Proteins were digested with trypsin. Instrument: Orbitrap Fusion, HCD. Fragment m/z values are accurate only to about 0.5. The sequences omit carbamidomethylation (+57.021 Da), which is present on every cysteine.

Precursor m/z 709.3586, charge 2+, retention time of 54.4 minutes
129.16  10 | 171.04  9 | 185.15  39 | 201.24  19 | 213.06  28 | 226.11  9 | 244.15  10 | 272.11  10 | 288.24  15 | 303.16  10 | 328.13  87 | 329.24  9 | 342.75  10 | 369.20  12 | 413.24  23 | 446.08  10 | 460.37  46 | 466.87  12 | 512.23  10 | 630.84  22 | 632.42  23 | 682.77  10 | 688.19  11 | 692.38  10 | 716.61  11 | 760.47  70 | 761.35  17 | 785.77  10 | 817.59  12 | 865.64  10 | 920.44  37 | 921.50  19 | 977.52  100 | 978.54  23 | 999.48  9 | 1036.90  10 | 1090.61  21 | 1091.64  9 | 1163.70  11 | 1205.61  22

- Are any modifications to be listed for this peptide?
  No, none to report.

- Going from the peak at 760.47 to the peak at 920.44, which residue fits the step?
  The two peaks differ by 159.97; this matches cysteine (C) with carbamidomethylation, residue mass 160.03.

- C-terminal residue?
  Residue: arginine (R).

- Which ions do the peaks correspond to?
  {"y2": 288.24, "y4": 460.37, "y6": 632.42, "y8": 760.47, "y9": 920.44, "y10": 977.52, "y11": 1090.61, "y12": 1205.61, "b3": 328.13, "a2": 185.15, "a4": 413.24, "y8 M+1": 761.35, "y9 M+1": 921.50, "y10 M+1": 978.54, "y11 M+1": 1091.64}

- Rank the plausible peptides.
  VLDIGCGAGDTALR
Match confidence: 0.99

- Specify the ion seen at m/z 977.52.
  You are looking at y10 at m/z 977.52, which corresponds to the last 10 residues (GCGAGDTALR), charge 1+.

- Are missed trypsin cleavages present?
  None.

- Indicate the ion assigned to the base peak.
  The signal at m/z 977.52 is annotated y10: the last 10 residues (GCGAGDTALR), charge 1+.

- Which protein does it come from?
  Class I SAM-dependent methyltransferase (KEC54_05910, A0AAX3WHR4), residues 51 to 64 (shared; other genes: 1).